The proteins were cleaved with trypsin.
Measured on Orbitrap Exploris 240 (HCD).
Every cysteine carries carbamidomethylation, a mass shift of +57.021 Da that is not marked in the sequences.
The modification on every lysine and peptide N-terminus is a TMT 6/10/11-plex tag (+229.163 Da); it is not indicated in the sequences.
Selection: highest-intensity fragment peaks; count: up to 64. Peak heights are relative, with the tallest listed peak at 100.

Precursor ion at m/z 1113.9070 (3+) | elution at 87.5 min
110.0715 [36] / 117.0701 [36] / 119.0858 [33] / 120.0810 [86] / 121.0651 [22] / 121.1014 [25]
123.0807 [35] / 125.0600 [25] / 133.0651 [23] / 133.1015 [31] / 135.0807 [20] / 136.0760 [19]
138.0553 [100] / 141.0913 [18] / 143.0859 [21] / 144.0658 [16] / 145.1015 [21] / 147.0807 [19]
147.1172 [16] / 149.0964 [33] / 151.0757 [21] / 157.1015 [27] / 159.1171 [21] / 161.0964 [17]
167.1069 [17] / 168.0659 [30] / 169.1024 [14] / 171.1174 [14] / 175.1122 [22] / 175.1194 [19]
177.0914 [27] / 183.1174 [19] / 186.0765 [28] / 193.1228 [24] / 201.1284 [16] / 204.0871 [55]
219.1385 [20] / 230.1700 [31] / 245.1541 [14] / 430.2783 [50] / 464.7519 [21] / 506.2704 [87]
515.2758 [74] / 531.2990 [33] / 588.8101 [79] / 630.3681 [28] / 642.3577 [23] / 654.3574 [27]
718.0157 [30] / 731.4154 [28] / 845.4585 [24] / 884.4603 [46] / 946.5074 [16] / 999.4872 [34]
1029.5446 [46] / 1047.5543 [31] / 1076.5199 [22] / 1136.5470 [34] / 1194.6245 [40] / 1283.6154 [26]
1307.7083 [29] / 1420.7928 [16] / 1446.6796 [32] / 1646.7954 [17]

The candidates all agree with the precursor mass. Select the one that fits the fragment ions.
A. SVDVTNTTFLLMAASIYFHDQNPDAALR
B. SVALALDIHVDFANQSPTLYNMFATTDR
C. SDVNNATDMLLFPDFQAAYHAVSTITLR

A. b and y ion matches: 18 for A, 1 for B and 2 for C.

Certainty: 99%
Matched peaks: {"H immonium": 110.0715, "F immonium": 120.0810, "Y immonium": 136.0760, "y1": 175.1194, "cleaved tag": 230.1700, "y4": 430.2783, "b3": 531.2990, "b4": 630.3681, "y6": 642.3577, "b5": 731.4154, "b6": 845.4585, "y8": 884.4603, "b7": 946.5074, "y9": 999.4872, "b8-H2O": 1029.5446, "b8": 1047.5543, "y10": 1136.5470, "b9": 1194.6245, "y11": 1283.6154, "b10": 1307.7083, "b11": 1420.7928, "y12": 1446.6796, "y14": 1646.7954}